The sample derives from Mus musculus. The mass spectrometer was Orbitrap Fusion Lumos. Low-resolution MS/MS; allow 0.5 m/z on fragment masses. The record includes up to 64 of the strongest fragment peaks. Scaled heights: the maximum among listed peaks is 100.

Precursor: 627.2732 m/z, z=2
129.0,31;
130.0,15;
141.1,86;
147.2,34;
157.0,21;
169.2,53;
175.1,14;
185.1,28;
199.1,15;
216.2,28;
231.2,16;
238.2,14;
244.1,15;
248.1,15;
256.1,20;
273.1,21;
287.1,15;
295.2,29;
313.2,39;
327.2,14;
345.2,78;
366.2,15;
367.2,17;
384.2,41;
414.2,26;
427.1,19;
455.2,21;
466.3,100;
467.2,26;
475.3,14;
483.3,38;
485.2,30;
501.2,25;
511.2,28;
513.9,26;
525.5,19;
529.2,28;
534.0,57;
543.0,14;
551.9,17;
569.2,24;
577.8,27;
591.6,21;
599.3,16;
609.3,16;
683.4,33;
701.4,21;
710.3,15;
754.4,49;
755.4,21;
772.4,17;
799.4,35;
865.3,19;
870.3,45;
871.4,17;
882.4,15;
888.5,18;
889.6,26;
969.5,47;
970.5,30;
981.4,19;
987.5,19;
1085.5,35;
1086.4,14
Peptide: APSQAAESS(ph)PTK 0.85; or APSQAAES(ph)SPTK 0.15
Modifications: phosphorylation on S9
Bonds covered: 8 of 11
Organism: Mus musculus
Annotated peaks under the best match:
| m/z | ion |
|---|---|
| 147.2 | y1 |
| 248.1 | y2 |
| 345.2 | y3 |
| 599.3 | y5 |
| 799.4 | y7 |
| 870.3 | y8 |
| 1085.5 | y10 |
| 169.2 | b2 |
| 256.1 | b3 |
| 384.2 | b4 |
| 455.2 | b5 |
| 129.0 | y1-H2O |
| 231.2 | y2-NH3 |
| 327.2 | y3-H2O |
| 414.2 | y4-H3PO4 |
| 501.2 | y5-H3PO4 |
| 710.3 | y6-H2O |
| 701.4 | y7-H3PO4 |
| 772.4 | y8-H3PO4 |
| 981.4 | y9-NH3 |
| 987.5 | y10-H3PO4 |
| 238.2 | b3-H2O |
| 366.2 | b4-H2O |
| 367.2 | b4-NH3 |
| 141.1 | a2 |
| 871.4 | y8 M+1 |
| 1086.4 | y10 M+1 |